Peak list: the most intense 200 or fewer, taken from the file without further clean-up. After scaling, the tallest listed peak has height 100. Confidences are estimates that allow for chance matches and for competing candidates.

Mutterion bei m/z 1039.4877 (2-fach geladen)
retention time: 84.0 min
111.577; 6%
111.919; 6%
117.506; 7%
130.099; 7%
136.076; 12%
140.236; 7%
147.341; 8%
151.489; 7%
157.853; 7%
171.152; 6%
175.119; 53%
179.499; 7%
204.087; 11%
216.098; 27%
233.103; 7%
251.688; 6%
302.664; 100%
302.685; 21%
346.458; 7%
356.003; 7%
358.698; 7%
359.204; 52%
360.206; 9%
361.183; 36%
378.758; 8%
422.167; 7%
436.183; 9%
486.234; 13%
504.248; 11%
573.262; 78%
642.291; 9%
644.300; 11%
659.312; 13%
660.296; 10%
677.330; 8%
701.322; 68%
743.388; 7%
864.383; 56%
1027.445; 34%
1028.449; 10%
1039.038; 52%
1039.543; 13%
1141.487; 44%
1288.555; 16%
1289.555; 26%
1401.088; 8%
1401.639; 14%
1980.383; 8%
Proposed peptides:
1. LGTNYQLFNYYGAPDADR (99%)
Modified residues: none | Elemental formula: C94H132N24O30 | Theoretical neutral mass: 2076.9541 Da | Precursor error: +3.2 ppm | Explained intensity: 55% | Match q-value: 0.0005 | Observed mass: 2076.961 Da
Peak annotations: y1 = 175.119; y3 = 361.183; y5 = 573.262; y6 = 644.300; y7 = 701.322; y8 = 864.383; y9 = 1027.445; y10 = 1141.487; y11 = 1288.555; y12 = 1401.639; b6 = 677.330; b6-H2O = 659.312; b6-NH3 = 660.296; internal TN = 216.098; internal GTNY = 436.183; Y immonium = 136.076; y9+i = 1028.449; y11+i = 1289.555

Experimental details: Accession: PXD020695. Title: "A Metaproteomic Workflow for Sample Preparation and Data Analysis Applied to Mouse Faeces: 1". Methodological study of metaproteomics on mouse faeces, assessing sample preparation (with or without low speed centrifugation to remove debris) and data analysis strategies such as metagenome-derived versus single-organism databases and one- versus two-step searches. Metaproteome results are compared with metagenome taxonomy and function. Digestion was done with trypsin. The mass spectrometer used was Q Exactive HF, with HCD as the fragmentation method.